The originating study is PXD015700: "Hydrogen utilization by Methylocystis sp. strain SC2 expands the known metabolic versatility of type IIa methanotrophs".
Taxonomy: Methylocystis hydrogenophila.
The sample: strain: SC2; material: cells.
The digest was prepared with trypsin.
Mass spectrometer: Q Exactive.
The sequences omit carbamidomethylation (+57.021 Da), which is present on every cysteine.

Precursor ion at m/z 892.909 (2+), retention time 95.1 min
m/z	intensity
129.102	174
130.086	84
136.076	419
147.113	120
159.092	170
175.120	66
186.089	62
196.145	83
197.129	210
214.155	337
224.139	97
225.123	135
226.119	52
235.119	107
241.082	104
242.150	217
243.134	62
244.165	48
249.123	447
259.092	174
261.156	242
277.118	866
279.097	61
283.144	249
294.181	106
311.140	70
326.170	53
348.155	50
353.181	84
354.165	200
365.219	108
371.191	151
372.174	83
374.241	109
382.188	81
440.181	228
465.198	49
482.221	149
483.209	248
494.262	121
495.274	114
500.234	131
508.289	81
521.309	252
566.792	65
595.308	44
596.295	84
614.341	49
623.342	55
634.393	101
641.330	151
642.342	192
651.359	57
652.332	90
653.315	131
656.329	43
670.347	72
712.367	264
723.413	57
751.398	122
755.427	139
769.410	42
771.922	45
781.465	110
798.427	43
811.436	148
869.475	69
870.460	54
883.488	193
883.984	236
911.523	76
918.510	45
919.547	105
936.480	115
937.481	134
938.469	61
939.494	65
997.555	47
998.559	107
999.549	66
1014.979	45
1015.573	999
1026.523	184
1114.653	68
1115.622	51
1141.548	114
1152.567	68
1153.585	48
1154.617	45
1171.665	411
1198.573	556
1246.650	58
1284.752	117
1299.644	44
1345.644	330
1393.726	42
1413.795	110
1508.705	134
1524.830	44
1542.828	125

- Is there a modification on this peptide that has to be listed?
  Nope.

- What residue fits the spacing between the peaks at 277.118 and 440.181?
  Observed difference: 163.063. Matching residue: tyrosine (Y). Residue mass: 163.063.

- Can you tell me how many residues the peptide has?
  Number of residues: 15.

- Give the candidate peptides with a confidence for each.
  FEYFGDSQVAFEAFK
Confidence in the match: 99%

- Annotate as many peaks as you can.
  129.10 -> y1-H2O, 130.09 -> y1-NH3, 136.08 -> Imm-Y, 147.11 -> y1, 249.12 -> a2, 277.12 -> b2, 294.18 -> y2, 348.16 -> int. AFE, 365.22 -> y3, 440.18 -> b3, 494.26 -> y4, 641.33 -> y5, 712.37 -> y6, 811.44 -> y7, 939.49 -> y8, 1026.52 -> y9, 1141.55 -> y10, 1198.57 -> y11, 1345.64 -> y12, 1508.71 -> y13
Likely interfering peptide: QLEELGVPHFIFLNK, charge 2, m/z 892.49; its peaks: 242.15 -> b2, 261.16 -> y2, 371.19 -> b3, 374.24 -> y3, 500.23 -> b4, 521.31 -> y4, 634.39 -> y5, 769.41 -> b7, 781.47 -> y6, 1015.57 -> y8, 1171.67 -> y10, 1284.75 -> y11, 1413.80 -> y12, 1542.83 -> y13